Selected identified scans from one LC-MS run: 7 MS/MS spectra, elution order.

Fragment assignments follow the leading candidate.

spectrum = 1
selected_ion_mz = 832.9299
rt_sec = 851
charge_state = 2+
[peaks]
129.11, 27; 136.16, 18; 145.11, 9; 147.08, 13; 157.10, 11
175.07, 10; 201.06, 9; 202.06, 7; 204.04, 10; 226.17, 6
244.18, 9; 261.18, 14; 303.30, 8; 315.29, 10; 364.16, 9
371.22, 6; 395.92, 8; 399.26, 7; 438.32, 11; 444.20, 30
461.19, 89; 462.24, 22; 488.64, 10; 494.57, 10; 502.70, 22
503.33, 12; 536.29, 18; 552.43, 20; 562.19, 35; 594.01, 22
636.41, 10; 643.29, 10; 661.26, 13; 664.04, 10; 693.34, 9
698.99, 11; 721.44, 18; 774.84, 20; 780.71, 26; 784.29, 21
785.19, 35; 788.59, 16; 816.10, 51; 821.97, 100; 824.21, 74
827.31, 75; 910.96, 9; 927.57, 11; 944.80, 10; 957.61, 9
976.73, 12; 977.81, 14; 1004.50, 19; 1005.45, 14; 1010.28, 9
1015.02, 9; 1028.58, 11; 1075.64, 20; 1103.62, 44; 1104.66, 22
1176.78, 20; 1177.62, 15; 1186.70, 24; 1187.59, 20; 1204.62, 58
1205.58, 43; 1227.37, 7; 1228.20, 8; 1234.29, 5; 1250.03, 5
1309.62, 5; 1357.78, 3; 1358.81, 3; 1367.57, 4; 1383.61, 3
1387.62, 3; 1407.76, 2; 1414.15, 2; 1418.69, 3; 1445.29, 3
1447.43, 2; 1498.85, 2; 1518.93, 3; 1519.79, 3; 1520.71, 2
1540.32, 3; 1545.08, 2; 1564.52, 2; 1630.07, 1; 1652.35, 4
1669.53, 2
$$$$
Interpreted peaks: {"a1 or y1-H2O": 129.11, "y1": 147.08, "y2-NH3": 244.18, "y2": 261.18, "y3": 364.16, "a3": 371.22, "b3": 399.26, "y4-NH3 or b8-H2O^2": 444.20, "y4": 461.19, "y4 13C": 462.24, "b9^2": 502.70, "b4": 536.29, "b10^2": 552.43, "y5": 562.19, "y6-H2O": 643.29, "y6": 661.26, "a6": 693.34, "b6": 721.44, "precursor-H2O^2": 824.21, "b9": 1004.50, "b9 13C": 1005.45, "b10": 1103.62, "b10 13C": 1104.66, "b11-H2O": 1186.70, "b11": 1204.62, "b11 13C": 1205.58, "b13-NH3": 1387.62}
Call: RELHGQSPVVTPCNK [confident, 99%]

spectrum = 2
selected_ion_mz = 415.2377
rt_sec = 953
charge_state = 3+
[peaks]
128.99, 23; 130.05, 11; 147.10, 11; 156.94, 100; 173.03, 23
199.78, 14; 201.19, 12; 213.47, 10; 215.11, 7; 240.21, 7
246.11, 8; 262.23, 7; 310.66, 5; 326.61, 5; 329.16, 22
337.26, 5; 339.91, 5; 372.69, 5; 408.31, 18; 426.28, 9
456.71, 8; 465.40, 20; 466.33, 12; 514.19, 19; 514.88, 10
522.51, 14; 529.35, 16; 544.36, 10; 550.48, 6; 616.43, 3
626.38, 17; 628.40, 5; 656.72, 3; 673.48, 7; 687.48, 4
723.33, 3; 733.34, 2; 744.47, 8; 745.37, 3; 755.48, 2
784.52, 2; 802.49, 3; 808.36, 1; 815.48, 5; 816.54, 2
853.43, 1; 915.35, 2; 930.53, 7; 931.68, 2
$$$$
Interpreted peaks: {"y1": 147.10, "a2": 173.03, "b2": 201.19, "y5^2": 337.26, "y6^2": 372.69, "y7^2": 408.31, "y9^2": 522.51, "y4": 544.36, "y5": 673.48, "y6": 744.47, "y6 13C": 745.37, "y7": 815.48, "y7 13C": 816.54, "y8": 930.53, "y8 13C": 931.68}
Call: AELDAAEKLRK [confident, 99%]

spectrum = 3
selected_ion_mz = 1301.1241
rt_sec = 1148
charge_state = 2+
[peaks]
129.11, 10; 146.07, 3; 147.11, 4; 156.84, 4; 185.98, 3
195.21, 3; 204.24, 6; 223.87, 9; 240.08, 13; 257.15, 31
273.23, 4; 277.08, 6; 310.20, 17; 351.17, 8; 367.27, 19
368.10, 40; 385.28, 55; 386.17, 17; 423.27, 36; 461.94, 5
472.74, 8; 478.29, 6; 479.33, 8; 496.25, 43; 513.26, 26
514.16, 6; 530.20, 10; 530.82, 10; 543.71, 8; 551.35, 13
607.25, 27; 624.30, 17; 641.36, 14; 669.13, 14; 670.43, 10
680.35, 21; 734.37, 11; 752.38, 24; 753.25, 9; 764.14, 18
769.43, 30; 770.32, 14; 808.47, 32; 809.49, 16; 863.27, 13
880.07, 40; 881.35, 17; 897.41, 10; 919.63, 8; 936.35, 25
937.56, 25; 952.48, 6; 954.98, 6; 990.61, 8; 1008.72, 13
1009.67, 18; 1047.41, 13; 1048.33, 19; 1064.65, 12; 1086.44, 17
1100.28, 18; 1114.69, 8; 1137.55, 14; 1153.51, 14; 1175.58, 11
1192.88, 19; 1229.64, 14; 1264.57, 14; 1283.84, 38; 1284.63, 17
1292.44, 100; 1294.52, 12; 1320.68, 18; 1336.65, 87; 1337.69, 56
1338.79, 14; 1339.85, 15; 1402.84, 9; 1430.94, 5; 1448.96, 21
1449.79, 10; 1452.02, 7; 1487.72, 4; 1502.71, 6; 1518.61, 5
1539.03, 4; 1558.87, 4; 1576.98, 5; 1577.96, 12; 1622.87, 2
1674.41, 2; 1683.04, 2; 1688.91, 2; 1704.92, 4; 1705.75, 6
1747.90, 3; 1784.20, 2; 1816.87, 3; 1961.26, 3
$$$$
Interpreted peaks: {"y1-H2O": 129.11, "y1": 147.11, "b2-NH3": 240.08, "b2": 257.15, "y2": 310.20, "b3-H2O": 367.27, "b3-NH3": 368.10, "b3": 385.28, "b3 13C": 386.17, "y3": 423.27, "b4-NH3": 496.25, "b4": 513.26, "b4 13C": 514.16, "y4": 551.35, "b5-NH3": 624.30, "b5": 641.36, "y5": 680.35, "b6-NH3": 752.38, "b6-NH3 13C": 753.25, "b6": 769.43, "b6 13C": 770.32, "y6": 808.47, "y6 13C": 809.49, "b7": 897.41, "y7": 936.35, "y8": 1064.65, "b9": 1153.51, "y9-NH3": 1175.58, "b10-NH3": 1264.57, "precursor-H2O^2": 1292.44, "y10": 1320.68, "y12-H2O": 1558.87, "y12": 1576.98, "y13": 1704.92}
Call: QQQQQQQQQQQQQQQEQLYK [confident, 99%]

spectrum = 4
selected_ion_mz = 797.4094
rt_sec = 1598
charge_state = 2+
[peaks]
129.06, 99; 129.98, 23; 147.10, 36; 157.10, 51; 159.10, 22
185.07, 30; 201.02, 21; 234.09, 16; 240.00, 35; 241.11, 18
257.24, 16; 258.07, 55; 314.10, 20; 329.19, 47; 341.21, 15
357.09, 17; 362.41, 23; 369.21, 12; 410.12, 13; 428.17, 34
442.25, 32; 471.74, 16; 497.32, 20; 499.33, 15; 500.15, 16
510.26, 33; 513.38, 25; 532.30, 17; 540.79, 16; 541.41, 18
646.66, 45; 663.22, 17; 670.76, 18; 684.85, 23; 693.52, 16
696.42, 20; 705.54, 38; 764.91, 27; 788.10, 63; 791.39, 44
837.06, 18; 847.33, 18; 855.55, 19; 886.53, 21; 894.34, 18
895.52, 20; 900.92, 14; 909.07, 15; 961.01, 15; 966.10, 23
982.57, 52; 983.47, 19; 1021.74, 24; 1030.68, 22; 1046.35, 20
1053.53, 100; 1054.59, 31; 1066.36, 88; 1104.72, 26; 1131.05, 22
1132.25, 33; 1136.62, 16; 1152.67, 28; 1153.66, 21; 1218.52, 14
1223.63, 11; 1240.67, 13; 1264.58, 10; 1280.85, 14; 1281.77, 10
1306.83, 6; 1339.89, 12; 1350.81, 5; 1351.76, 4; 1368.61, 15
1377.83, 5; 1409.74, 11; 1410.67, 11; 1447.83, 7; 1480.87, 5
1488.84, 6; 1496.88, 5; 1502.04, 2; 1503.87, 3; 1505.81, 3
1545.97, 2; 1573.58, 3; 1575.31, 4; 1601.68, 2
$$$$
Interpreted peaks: {"y1-H2O": 129.06, "y1": 147.10, "a2": 157.10, "b2": 185.07, "y2": 234.09, "b3": 314.10, "b4": 442.25, "a5": 513.38, "b5": 541.41, "y12^2": 705.54, "precursor-H2O^2": 788.10, "y7": 895.52, "y8": 982.57, "y8 13C": 983.47, "y9": 1053.53, "y9 13C": 1054.59, "y10": 1152.67, "y10 13C": 1153.66, "y12": 1409.74, "y12 13C": 1410.67, "b13": 1447.83, "y13": 1480.87}
Call: IAEQVASFQEEKSK [confident, 99%]

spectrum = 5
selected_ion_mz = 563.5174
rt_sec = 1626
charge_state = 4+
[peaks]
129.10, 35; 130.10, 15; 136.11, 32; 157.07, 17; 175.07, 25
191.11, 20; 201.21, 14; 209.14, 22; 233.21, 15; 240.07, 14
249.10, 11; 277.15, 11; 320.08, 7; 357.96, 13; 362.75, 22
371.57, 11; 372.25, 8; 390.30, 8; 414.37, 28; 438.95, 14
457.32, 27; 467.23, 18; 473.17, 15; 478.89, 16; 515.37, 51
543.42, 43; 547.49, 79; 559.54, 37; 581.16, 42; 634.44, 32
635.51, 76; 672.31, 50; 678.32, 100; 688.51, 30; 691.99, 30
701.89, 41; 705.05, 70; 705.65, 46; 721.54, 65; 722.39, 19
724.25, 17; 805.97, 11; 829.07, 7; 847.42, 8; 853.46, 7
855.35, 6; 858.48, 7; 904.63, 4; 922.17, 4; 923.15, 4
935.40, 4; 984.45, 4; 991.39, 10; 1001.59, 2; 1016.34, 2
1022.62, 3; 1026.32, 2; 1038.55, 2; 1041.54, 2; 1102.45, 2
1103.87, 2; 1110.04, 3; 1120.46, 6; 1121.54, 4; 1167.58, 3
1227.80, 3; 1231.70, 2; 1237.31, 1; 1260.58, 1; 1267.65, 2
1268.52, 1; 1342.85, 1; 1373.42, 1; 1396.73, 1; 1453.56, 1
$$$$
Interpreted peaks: {"y1-H2O": 129.10, "b2-H2O": 191.11, "b2": 209.14, "b3-H2O": 320.08, "b6^2": 371.57, "y7^2": 438.95, "b4": 467.23, "y10^2": 634.44, "b11^2": 688.51, "y17^3": 705.65, "b6-H2O": 724.25, "y13^2": 829.07, "b7": 855.35, "y7-H2O": 858.48, "b8": 984.45, "y8": 991.39, "y9-H2O": 1102.45, "y9": 1120.46, "y9 13C": 1121.54, "b10": 1260.58, "y10": 1267.65, "y10 13C": 1268.52, "y11": 1396.73}
Call: HAEEKFIEFEDSQEQEKK [confident, 99%]

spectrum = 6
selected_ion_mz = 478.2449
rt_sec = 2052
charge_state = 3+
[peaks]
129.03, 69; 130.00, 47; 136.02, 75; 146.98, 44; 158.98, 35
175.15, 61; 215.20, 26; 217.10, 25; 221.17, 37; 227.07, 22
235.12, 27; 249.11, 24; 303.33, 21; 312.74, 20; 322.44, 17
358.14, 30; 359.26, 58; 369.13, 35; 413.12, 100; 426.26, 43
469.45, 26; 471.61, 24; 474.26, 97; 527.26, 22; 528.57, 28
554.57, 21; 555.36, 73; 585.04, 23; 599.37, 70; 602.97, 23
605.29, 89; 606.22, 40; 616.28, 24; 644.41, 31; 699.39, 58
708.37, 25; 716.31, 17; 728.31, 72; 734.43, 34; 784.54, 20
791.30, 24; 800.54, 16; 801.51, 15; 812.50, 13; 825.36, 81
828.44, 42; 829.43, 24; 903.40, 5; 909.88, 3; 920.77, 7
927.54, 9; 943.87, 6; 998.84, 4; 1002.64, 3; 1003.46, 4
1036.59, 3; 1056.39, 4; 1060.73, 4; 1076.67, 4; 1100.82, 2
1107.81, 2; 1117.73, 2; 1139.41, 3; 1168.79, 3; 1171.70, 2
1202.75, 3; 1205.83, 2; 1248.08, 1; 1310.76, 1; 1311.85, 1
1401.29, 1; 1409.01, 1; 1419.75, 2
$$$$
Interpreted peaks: {"a1": 129.03, "y1": 175.15, "y5^2": 303.33, "b6-H2O^2": 312.74, "y3": 359.26, "b3": 369.13, "b4": 426.26, "y4": 474.26, "a5": 527.26, "b5": 555.36, "y5": 605.29, "y5 13C": 606.22, "b7": 699.39, "y6-H2O": 716.31, "y6": 734.43, "y7": 791.30, "b8": 828.44, "b8 13C": 829.43, "b10-H2O": 1056.39}
Call: RVLGESGEMDALR [confident, 99%]

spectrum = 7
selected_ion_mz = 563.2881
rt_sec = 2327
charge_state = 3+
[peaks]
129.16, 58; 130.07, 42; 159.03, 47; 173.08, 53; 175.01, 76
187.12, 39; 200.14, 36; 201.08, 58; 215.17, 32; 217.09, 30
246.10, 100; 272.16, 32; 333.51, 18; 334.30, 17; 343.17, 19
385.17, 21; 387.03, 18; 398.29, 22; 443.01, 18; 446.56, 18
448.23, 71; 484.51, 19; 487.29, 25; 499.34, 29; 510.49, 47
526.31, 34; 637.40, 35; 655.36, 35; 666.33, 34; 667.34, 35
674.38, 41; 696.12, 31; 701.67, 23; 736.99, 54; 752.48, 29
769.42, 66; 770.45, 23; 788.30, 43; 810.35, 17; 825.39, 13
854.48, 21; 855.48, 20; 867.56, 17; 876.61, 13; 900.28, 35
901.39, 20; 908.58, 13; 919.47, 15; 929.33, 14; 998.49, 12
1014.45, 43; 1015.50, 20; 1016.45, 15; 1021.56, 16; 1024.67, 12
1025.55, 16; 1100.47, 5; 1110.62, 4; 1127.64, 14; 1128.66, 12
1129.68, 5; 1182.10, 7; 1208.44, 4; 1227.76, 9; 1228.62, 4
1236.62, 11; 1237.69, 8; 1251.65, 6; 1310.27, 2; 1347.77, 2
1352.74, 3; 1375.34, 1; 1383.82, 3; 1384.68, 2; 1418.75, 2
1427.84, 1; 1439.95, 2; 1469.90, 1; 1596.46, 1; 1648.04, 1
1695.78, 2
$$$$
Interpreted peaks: {"a1": 129.16, "y1": 175.01, "y2": 246.10, "y3-H2O": 343.17, "b6^2": 385.17, "b3": 398.29, "y4": 448.23, "b4": 526.31, "b5": 655.36, "y6": 674.38, "b6": 769.42, "b6 13C": 770.45, "y7": 788.30, "b7": 900.28, "b7 13C": 901.39, "y8": 919.47, "b8": 1014.45, "b8 13C": 1015.50, "b9-NH3": 1110.62, "b9": 1127.64, "b9 13C": 1128.66, "y12": 1418.75}
Call: RLQQENMNLLSDAR [confident, 99%]

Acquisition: Sample source (organism): Mus musculus. Sample conditions: strain: Swiss; material: brain synaptic membrane fraction; time: postnatal day 15. Proteolysis: trypsin. The mass spectrometer used was Orbitrap Fusion, with HCD as the fragmentation method. Fragment tolerance: 0.5 m/z.